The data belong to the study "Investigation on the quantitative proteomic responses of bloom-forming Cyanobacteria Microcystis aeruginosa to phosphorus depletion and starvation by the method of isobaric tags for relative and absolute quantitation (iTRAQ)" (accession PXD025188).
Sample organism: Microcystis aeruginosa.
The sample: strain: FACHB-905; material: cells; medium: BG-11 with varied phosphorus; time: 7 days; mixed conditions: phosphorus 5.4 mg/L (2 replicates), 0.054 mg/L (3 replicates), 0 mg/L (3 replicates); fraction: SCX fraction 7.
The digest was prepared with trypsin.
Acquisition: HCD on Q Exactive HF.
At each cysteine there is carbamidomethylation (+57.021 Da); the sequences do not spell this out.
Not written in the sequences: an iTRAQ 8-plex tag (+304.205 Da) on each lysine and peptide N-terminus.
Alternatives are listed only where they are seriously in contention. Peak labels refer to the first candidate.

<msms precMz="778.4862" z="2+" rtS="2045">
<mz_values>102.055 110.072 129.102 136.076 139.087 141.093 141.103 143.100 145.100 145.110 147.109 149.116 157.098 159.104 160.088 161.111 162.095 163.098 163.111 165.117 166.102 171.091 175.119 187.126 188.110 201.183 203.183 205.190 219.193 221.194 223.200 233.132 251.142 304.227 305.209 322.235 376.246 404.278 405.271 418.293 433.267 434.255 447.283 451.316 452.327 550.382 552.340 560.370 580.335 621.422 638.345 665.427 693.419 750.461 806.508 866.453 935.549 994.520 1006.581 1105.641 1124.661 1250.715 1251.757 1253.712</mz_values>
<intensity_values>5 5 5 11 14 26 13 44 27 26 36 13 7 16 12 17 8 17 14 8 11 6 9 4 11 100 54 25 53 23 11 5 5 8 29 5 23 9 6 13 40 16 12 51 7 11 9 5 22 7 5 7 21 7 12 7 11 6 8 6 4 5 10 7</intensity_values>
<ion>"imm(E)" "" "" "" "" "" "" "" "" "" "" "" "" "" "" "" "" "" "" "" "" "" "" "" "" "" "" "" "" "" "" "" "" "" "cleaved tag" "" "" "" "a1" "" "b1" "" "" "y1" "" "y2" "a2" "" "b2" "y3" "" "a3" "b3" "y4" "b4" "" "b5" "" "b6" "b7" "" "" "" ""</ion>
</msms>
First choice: QFLIEAVK (high, 99%)
PTMs: only the fixed ones | Monoisotopic mass: 1554.9595 Da | Precursor error: -1.1 ppm | Share of listed intensity explained: 25% | Protein match: Arylsulfatase like (MAE_60180, B0JJY6) | Organism: Microcystis aeruginosa | Observed mass: 1554.958 Da | Residues the ladder does not order: none